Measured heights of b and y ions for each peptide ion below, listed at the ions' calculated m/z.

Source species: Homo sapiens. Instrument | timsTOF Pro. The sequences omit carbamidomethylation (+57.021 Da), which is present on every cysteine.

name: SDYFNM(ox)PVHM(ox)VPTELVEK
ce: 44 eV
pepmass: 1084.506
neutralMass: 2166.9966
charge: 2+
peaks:
375.22 : 57 y3
488.31 : 100 y4
627.24 : 100 b5
1061.55 : 54 y9
1353.56 : 72 b11
$$$$

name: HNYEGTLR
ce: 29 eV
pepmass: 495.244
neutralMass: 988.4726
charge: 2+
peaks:
252.11 : 30 b2
415.17 : 45 b3
446.27 : 65 y4
544.22 : 33 b4
575.31 : 76 y5
601.24 : 20 b5
738.38 : 82 y6
815.37 : 29 b7
852.42 : 100 y7
$$$$

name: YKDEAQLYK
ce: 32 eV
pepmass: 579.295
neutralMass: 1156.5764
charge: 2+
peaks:
292.17 : 70 b2
310.18 : 74 y2
407.19 : 56 b3
423.26 : 100 y3
536.24 : 74 b4
551.32 : 36 y4
622.36 : 95 y5
735.33 : 26 b6
751.40 : 14 y6
848.41 : 67 b7
866.43 : 49 y7
994.52 : 46 y8
$$$$

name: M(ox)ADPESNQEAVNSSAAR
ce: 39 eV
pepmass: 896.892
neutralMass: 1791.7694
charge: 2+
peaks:
219.08 : 100 b2
317.19 : 61 y3
334.11 : 94 b3
404.23 : 11 y4
431.16 : 36 b4
491.26 : 69 y5
560.20 : 78 b5
605.30 : 92 y6
647.23 : 60 b6
704.37 : 97 y7
761.28 : 60 b7
775.41 : 52 y8
889.34 : 89 b8
904.45 : 43 y9
1018.38 : 60 b9
1032.51 : 50 y10
1089.42 : 98 b10
1146.55 : 52 y11
1188.48 : 79 b11
1233.58 : 44 y12
1302.53 : 39 b12
$$$$

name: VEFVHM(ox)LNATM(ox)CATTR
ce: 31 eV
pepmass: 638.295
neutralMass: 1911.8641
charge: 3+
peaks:
229.12 : 63 b2
276.17 : 54 y2
376.19 : 32 b3
377.21 : 36 y3
378.16 : 19 y6^2+
380.18 : 30 b6^2+
428.69 : 24 y7^2+
448.25 : 12 y4
493.74 : 67 b8^2+
529.26 : 36 b9^2+
579.78 : 42 b10^2+
608.28 : 100 y5
612.31 : 7 b5
719.82 : 40 y12^2+
755.32 : 46 y6
759.35 : 19 b6
769.35 : 33 y13^2+
842.88 : 29 y14^2+
856.37 : 23 y7
872.43 : 38 b7
907.41 : 43 y15^2+
927.40 : 11 y8
986.48 : 27 b8
1041.45 : 45 y9
1057.51 : 20 b9
1154.53 : 30 y10
1158.56 : 21 b10
1301.56 : 20 y11
$$$$

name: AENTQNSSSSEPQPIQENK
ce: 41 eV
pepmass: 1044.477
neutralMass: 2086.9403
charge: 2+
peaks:
261.16 : 32 y2
390.20 : 11 y3
416.18 : 20 b4
518.26 : 43 y4
544.24 : 29 b5
631.34 : 10 y5
658.28 : 16 b6
728.39 : 100 y6
745.31 : 12 b7
832.34 : 29 b8
919.38 : 6 b9
953.51 : 88 y8
1006.41 : 53 b10
1082.55 : 28 y9
1135.45 : 14 b11
1169.58 : 14 y10
1256.61 : 17 y11
1343.64 : 11 y12
1360.56 : 26 b13
1430.68 : 6 y13
1457.61 : 20 b14
1544.72 : 19 y14
1570.70 : 11 b15
$$$$

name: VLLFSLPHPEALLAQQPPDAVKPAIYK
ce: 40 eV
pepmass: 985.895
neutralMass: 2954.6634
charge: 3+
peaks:
213.16 : 15 b2
310.18 : 21 y2
326.24 : 18 b3
360.23 : 19 y6^2+
423.26 : 10 y3
445.28 : 14 y8^2+
473.31 : 16 b4
494.30 : 2 y4
502.79 : 14 y9^2+
551.32 : 6 y10^2+
560.34 : 24 b5
591.35 : 31 y5
599.85 : 100 y11^2+
659.38 : 18 b12^2+
663.87 : 13 y12^2+
673.43 : 10 b6
715.92 : 13 b13^2+
719.45 : 13 y6
727.90 : 16 y13^2+
751.44 : 9 b14^2+
763.42 : 10 y14^2+
770.48 : 7 b7
815.47 : 24 b15^2+
818.51 : 2 y7
819.96 : 11 y15^2+
879.50 : 21 b16^2+
889.55 : 7 y8
907.54 : 13 b8
928.03 : 16 b17^2+
1004.58 : 9 y9
1025.07 : 11 y19^2+
1034.07 : 11 b19^2+
1069.59 : 9 b20^2+
1093.60 : 17 y20^2+
1101.63 : 12 y10
1119.12 : 8 b21^2+
1133.64 : 10 b10
1142.13 : 24 y21^2+
1198.67 : 17 y22^2+
1198.68 : 35 y11
1204.67 : 6 b11
1242.19 : 17 y23^2+
1315.72 : 11 y24^2+
1317.76 : 7 b12
1323.75 : 5 b25^2+
1326.74 : 10 y12
1372.26 : 8 y25^2+
1405.29 : 8 b26^2+
1430.84 : 18 b13
1454.80 : 6 y13
1501.88 : 2 b14
1525.84 : 9 y14
$$$$

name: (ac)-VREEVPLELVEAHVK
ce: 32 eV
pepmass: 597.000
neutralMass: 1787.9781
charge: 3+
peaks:
278.64 : 15 b4^2+
328.17 : 33 b5^2+
376.70 : 22 b6^2+
383.24 : 48 y3
398.24 : 23 y7^2+
427.23 : 23 b3
454.28 : 53 y4
462.76 : 16 y8^2+
554.31 : 27 b9^2+
556.27 : 23 b4
567.83 : 4 y10^2+
583.32 : 49 y5
655.34 : 100 b5
682.39 : 65 y6
772.41 : 23 b13^2+
795.47 : 3 y7
821.94 : 24 b14^2+
865.48 : 20 b7
924.51 : 16 y8
994.52 : 32 b8
1037.60 : 7 y9
1107.60 : 37 b9
1206.67 : 5 b10
$$$$

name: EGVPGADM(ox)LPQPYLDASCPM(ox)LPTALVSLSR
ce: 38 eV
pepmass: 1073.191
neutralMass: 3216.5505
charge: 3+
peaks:
262.15 : 47 y2
286.14 : 9 b3
462.27 : 100 y4
472.28 : 67 y9^2+
561.34 : 9 y5
626.28 : 47 b7
650.87 : 97 y12^2+
674.42 : 57 y6
730.88 : 48 y13^2+
745.46 : 12 y7
774.40 : 70 y14^2+
846.50 : 29 y8
886.40 : 52 b9
943.56 : 65 y9
983.45 : 42 b10
1054.03 : 38 y19^2+
1056.64 : 11 y10
1111.51 : 63 b11
1166.59 : 35 y21^2+
1203.68 : 58 y11
1223.13 : 10 y22^2+
1300.73 : 58 y12
1354.16 : 32 y24^2+
1466.72 : 47 y27^2+
1484.71 : 26 b14
1547.79 : 12 y14
$$$$

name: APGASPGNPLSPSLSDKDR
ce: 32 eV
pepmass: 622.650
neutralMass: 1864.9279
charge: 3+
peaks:
226.12 : 20 b3
290.15 : 23 y2
297.16 : 19 b4
384.19 : 14 b5
410.71 : 25 y7^2+
418.24 : 31 y3
459.24 : 54 y8^2+
481.24 : 23 b6
502.75 : 44 y9^2+
533.27 : 14 y4
538.26 : 25 b7
559.30 : 22 y10^2+
607.82 : 21 y11^2+
620.30 : 45 y5
652.30 : 100 b8
693.35 : 25 y13^2+
733.38 : 3 y6
741.88 : 33 y14^2+
749.36 : 9 b9
785.40 : 19 y15^2+
820.42 : 29 y7
820.92 : 31 y16^2+
846.42 : 13 b18^2+
849.43 : 47 y17^2+
862.44 : 21 b10
917.47 : 27 y8
949.47 : 18 b11
1004.50 : 80 y9
1117.58 : 14 y10
1214.64 : 8 y11
$$$$

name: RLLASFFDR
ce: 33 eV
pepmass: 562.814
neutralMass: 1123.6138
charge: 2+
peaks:
383.28 : 53 b3
437.21 : 31 y3
454.31 : 44 b4
541.35 : 45 b5
584.28 : 41 y4
671.31 : 43 y5
688.41 : 40 b6
742.35 : 51 y6
835.48 : 48 b7
855.44 : 71 y7
950.51 : 100 b8
968.52 : 58 y8
$$$$

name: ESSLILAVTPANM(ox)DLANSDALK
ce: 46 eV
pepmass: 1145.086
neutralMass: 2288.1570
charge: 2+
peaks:
304.11 : 99 b3
331.23 : 57 y3
417.20 : 64 b4
530.28 : 87 b5
533.29 : 50 y5
643.37 : 91 b6
647.34 : 54 y6
714.40 : 66 b7
813.47 : 100 b8
831.46 : 25 y8
914.52 : 39 b9
1207.56 : 48 y11
1278.60 : 23 y12
1375.65 : 37 y13
1476.70 : 60 y14
1575.77 : 11 y15
1646.81 : 16 y16
$$$$